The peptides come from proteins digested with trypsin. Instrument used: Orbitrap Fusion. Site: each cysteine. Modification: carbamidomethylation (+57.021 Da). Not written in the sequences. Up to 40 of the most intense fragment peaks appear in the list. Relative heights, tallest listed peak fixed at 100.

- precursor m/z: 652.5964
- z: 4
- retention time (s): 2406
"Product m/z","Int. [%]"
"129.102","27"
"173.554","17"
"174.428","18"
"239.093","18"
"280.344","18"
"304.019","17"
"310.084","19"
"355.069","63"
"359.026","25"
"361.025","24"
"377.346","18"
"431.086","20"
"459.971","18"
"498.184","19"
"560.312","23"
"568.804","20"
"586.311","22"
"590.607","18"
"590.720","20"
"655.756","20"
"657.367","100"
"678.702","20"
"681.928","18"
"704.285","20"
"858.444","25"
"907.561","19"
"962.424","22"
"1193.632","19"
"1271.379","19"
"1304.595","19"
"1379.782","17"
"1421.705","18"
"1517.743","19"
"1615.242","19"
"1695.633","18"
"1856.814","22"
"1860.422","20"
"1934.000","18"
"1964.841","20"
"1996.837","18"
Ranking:
1. GLKTGEITAQHLMQQLSNPGLQSR | low
Measured neutral mass: 2606.356 Da
Explained peaks:
  560.312 y5
  657.367 y6
  858.444 y8
  586.311 b6
  568.804 b11 2+
  1934.000 b18-NH3